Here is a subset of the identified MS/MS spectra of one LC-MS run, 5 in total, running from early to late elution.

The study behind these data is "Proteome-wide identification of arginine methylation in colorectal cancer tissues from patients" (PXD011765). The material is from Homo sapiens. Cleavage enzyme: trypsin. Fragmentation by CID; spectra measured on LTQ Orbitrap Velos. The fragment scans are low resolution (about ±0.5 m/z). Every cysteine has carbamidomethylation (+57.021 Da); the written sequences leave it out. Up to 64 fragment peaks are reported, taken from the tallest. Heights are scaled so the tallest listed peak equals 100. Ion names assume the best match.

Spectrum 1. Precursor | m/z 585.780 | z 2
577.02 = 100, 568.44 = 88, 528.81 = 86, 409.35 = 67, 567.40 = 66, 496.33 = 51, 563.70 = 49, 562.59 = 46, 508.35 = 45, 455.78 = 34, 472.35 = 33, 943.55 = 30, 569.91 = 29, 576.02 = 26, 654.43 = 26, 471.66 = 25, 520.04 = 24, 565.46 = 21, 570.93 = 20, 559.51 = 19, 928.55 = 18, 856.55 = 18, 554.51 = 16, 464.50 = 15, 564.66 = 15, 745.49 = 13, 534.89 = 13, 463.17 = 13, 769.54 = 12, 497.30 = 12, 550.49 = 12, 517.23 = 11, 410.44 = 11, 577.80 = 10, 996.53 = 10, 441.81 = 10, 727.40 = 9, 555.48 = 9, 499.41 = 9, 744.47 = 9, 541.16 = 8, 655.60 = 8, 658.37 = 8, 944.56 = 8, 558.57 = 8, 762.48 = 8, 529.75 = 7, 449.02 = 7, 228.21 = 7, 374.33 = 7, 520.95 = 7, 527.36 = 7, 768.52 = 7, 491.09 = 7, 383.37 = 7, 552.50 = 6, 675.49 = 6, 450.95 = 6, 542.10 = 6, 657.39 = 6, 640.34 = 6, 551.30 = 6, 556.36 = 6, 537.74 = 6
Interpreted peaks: y3 at 409.35, y4 at 496.33, y5 at 567.40, y6 at 654.43, y7 at 769.54, y8 at 856.55, y9 at 943.55, y9++ at 472.35, b2 at 228.21, b5 at 517.23, b7 at 675.49, b8 at 762.48, b10 at 996.53, b7-H2O at 657.39, b7-NH3 at 658.37, b8-H2O at 744.47, b8-NH3 at 745.49, a4 at 374.33, p-H2O++ at 577.02, y3 isotope at 410.44, y4 isotope at 497.30, y6 isotope at 655.60, y9 isotope at 944.56
Shortlist:
1. LNSSN(deam)SASPHR - highly likely, 95%
Mods: deamidation on N5
Matched intensity: 41%
Bonds covered: 8 of 10
Order taken from the database: L1-N2, P9-H10

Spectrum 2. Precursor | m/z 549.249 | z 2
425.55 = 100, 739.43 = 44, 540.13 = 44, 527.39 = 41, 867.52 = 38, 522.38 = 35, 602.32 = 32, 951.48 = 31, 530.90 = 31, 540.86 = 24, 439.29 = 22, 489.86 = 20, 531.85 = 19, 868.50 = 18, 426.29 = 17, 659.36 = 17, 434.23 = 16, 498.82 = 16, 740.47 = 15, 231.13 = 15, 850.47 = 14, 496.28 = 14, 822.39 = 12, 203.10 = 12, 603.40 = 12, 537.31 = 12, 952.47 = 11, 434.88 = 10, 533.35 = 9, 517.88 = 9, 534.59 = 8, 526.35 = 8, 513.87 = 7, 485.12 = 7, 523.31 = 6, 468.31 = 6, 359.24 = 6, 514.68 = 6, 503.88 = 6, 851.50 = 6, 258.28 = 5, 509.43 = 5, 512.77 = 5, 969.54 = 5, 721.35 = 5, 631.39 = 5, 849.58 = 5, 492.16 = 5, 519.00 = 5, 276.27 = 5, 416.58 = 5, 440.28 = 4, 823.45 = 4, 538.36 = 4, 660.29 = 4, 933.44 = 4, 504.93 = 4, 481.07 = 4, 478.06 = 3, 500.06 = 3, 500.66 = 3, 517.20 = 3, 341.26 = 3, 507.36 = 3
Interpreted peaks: y2 at 276.27, y3 at 439.29, y4 at 602.32, y5 at 739.43, y6 at 867.52, y6++ at 434.23, y7++ at 498.82, b2 at 231.13, b3 at 359.24, b4 at 496.28, b5 at 659.36, b6 at 822.39, b7 at 951.48, y2-H2O at 258.28, y5-H2O at 721.35, y6-NH3 at 850.47, y7-H2O++ at 489.86, b3-H2O at 341.26, b7-H2O at 933.44, a2 at 203.10, a4 at 468.31, a5 at 631.39, p-H2O++ at 540.13, y3 isotope at 440.28, y4 isotope at 603.40, b5 isotope at 660.29, y5 isotope at 740.47, b6 isotope at 823.45, y6-NH3 isotope at 851.50, y6 isotope at 868.50, b7 isotope at 952.47
Shortlist:
1. TQ(deam)QHYYEK - almost certain, 98%
Mods: deamidation on Q2
Matched intensity: 53%
Bonds covered: 7 of 7
Order taken from the database: none

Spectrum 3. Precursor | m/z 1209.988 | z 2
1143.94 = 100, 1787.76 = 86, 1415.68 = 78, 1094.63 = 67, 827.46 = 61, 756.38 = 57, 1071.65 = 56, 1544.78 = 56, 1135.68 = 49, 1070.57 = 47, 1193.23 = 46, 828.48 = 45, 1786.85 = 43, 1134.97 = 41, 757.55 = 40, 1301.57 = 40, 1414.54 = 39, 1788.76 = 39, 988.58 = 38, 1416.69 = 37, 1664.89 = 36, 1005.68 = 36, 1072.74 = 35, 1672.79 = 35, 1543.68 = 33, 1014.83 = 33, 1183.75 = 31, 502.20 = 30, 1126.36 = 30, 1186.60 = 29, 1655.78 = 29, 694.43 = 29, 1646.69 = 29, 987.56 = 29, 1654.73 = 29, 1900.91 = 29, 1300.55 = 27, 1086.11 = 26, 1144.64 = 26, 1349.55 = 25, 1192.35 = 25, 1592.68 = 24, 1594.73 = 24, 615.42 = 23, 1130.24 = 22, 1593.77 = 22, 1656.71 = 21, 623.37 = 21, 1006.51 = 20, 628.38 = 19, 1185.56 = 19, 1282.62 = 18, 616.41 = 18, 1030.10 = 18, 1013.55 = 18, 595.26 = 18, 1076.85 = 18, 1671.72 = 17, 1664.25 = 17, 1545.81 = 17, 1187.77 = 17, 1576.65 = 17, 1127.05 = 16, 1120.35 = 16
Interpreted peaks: y5 at 628.38, y7 at 756.38, y8 at 827.46, y9 at 1013.55, y10 at 1070.57, y11 at 1185.56, y12 at 1300.55, y13 at 1414.54, y14 at 1543.68, y15 at 1671.72, y16 at 1786.85, y18++ at 1014.83, b11 at 1349.55, b13 at 1592.68, y12-H2O at 1282.62, y15-NH3 at 1654.73, b4-H2O at 502.20, b5-H2O at 615.42, b8-H2O at 987.56, b8-NH3 at 988.58, b14-NH3 at 1646.69, a17 at 1900.91, b8 or y18-H2O++ at 1005.68, b13 isotope at 1593.77, y15-NH3 isotope at 1655.78
Shortlist:
1. EFDQLDQENDDGWAGAHEEVD - almost certain, 99%
Mods: none
Matched intensity: 36%
Bonds covered: 12 of 20
Cleavage: one end was not made by the enzyme
Order taken from the database: E1-D3, Q4-L5, G15-A16, H17-D21

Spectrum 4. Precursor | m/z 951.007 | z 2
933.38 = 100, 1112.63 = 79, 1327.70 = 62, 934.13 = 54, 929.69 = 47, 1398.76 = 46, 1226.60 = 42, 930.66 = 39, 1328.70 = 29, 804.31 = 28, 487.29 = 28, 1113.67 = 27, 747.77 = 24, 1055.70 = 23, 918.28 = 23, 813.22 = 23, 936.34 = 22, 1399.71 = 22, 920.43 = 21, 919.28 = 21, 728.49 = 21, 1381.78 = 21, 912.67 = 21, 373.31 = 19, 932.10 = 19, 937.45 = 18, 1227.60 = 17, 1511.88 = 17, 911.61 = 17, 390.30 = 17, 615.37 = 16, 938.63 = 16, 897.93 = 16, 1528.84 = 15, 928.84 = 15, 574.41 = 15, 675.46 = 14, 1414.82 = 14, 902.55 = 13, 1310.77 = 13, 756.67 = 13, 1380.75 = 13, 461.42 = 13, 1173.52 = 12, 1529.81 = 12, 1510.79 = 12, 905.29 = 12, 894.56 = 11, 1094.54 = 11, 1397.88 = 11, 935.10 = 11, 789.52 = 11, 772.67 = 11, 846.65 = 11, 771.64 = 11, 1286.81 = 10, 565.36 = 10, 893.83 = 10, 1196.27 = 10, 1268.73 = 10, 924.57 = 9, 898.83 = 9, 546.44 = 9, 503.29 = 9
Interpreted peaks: y3 at 373.31, y4 at 487.29, y5 at 615.37, y6 at 728.49, y9 at 1055.70, y10 at 1112.63, y11 at 1226.60, y12 at 1327.70, y13 at 1398.76, y14 at 1511.88, y14++ at 756.67, y15++ at 813.22, y16++ at 894.56, b3 at 390.30, b4 at 503.29, b5 at 574.41, b6 at 675.46, b7 at 789.52, b8 at 846.65, b12 at 1286.81, b13 at 1414.82, b14 at 1528.84, y13-H2O at 1380.75, b12-H2O at 1268.73, b13-NH3 at 1397.88, b14-H2O at 1510.79, a5 at 546.44, y10 isotope at 1113.67, y11 isotope at 1227.60, y12 isotope at 1328.70, y13 isotope at 1399.71, b14 isotope at 1529.81
Shortlist:
1. LYLIATNGTPELQNPEK - almost certain, 99%
Mods: none
Matched intensity: 50%
Bonds covered: 12 of 16
Cleavage: one end was not made by the enzyme
Order taken from the database: T9-E11, P15-K17

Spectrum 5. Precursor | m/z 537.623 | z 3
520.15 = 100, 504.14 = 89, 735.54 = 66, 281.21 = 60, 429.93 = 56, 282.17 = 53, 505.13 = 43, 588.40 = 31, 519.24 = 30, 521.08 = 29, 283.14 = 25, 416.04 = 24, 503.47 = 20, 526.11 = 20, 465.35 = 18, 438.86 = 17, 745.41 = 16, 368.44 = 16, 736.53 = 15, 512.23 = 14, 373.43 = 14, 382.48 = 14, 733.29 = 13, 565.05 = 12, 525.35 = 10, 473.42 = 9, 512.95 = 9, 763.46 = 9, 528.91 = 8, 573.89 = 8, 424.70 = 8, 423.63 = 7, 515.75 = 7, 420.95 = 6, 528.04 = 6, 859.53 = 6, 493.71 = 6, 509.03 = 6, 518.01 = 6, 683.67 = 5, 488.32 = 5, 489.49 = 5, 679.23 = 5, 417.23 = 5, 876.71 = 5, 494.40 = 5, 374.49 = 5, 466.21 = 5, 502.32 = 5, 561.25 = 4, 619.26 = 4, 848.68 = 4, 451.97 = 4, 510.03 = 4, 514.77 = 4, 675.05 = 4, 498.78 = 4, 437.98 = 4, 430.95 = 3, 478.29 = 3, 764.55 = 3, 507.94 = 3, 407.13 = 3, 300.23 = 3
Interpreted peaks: y4 at 473.42, y5 at 588.40, y6 at 735.54, y6++ at 368.44, y7 at 848.68, y9++ at 525.35, y10++ at 573.89, b4 at 465.35, b7 at 763.46, b7++ at 382.48, b8++ at 438.86, b9++ at 512.23, b12++ at 683.67, b13++ at 733.29, y7-H2O++ at 416.04, y10-H2O++ at 565.05, b7-H2O at 745.41, b7-H2O++ at 373.43, b8-H2O++ at 429.93, b9-H2O++ at 503.47, b4 isotope at 466.21, y6 isotope at 736.53, b7 isotope at 764.55
Shortlist:
1. VHIN(deam)PNSLFDVQVK - highly likely, 90%
Mods: deamidation on N4
Matched intensity: 40%
Bonds covered: 8 of 13
Order taken from the database: V1-N4, N6-S7, V11-Q12